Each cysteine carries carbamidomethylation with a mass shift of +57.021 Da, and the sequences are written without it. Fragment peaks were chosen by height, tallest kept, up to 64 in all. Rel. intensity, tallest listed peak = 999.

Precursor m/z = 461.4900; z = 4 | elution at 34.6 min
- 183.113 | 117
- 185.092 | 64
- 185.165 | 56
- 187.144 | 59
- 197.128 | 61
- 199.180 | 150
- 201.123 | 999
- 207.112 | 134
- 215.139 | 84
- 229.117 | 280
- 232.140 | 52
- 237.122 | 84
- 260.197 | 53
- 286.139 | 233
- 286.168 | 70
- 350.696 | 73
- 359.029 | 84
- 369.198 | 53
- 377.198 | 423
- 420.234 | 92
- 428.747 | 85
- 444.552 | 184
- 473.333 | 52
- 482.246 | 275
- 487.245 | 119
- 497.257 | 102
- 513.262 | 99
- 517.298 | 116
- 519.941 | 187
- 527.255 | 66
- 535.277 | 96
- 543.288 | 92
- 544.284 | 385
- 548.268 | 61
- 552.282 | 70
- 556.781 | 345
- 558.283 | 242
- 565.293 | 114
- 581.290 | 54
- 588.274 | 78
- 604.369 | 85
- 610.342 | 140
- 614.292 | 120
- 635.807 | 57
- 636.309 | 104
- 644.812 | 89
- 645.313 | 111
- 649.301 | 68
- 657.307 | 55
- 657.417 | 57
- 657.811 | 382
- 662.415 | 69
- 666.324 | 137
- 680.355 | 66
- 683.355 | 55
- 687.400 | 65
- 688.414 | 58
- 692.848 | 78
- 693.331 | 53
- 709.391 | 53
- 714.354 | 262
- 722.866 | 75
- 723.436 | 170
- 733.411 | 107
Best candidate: GLDLLSDSGERRPNTGR (99%)
Elemental formula: C74H127N27O28 | Theoretical neutral mass: 1841.9344 Da | Precursor mass error: -1.9 ppm | Bonds covered: 9 of 16 | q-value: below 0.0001
Ion assignments: 183.113 -> LS-H2O internal; 201.123 -> LS internal; 229.117 -> LD internal; 232.140 -> y2; 286.139 -> b3; 286.168 -> y7+++; 350.696 -> y6++; 377.198 -> y10+++; 420.234 -> y7-NH3++; 428.747 -> y7++; 444.552 -> y12+++; 482.246 -> y13+++; 513.262 -> y9-NH3++; 519.941 -> y14+++; 527.255 -> y5-NH3; 544.284 -> y5; 556.781 -> y10-NH3++; 558.283 -> y15+++; 565.293 -> y10++; 614.292 -> y11-NH3++; 657.811 -> y12-NH3++; 666.324 -> y12++; 683.355 -> y6-NH3; 722.866 -> y13++

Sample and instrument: Species sampled: Leishmania mexicana MHOM/GT/2001/U1103. Conditions of this sample: strain: MHOM/GT/2001/U1103 Cas9 T7; material: flagellar skeletons (axonemes) of promastigotes; genotype: parental (Cas9 T7); extract: detergent- and salt-insoluble flagellar skeleton fraction. The proteins had been digested by trypsin. Acquisition: HCD on Q Exactive.